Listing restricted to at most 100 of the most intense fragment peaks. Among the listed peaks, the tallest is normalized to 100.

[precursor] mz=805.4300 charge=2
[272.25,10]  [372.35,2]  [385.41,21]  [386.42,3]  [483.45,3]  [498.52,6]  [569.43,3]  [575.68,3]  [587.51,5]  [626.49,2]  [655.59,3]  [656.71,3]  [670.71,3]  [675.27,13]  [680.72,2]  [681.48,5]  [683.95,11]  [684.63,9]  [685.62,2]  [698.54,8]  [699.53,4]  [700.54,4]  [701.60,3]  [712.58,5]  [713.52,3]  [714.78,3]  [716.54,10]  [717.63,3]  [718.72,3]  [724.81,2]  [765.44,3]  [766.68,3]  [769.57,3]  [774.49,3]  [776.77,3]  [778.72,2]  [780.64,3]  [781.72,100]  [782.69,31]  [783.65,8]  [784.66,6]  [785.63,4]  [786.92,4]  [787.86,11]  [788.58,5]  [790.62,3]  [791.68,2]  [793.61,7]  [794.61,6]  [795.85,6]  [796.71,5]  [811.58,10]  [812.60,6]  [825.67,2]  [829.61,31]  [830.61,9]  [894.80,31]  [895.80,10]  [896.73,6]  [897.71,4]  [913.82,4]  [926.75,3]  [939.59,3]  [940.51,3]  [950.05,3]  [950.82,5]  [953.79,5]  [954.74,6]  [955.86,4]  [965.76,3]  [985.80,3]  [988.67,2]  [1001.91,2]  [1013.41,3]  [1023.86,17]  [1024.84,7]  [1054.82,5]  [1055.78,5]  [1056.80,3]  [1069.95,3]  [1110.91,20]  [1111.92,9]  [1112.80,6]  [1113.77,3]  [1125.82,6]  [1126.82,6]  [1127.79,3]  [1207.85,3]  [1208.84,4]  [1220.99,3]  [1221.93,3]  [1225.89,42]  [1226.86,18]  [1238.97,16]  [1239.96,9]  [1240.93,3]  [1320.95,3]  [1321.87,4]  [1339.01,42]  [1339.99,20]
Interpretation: GWQQSELPWLLPR
Chance of being right: 99%
Mods: none
Calculated mass: 1608.8413 Da
Share of listed intensity explained: 69%
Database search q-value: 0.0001
Ions assigned:
781.72,y6
1339.01,b11
1225.89,b10
894.80,y7
829.61,b7
782.69,y6 isotope
385.41,y3
1339.99,b11 isotope
1110.91,y9
1226.86,b10 isotope
1023.86,y8
1238.97,y10
675.27,y11-H2O++
272.25,y2
811.58,b7-H2O
716.54,b6
895.80,y7 isotope
684.63,y5
830.61,b7 isotope
1111.92,y9 isotope
1239.96,y10 isotope
698.54,b6-H2O
1024.84,y8 isotope
1112.80,b9
498.52,y4
587.51,b5
1208.84,b10-NH3
1321.87,b11-NH3
717.63,b6 isotope
1207.85,b10-H2O
386.42,y3 isotope
1220.99,y10-H2O
1113.77,b9 isotope
1320.95,b11-H2O
926.75,b8
569.43,b5-H2O
483.45,b4-NH3
685.62,y5 isotope
372.35,b3

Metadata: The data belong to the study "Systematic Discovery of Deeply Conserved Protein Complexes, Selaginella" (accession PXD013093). The sample originates from Selaginella moellendorffii. Peptides were generated by digestion with trypsin. Note that the instrument was Orbitrap Fusion Lumos. Fragments were measured at unit resolution, so match them within 0.5 m/z.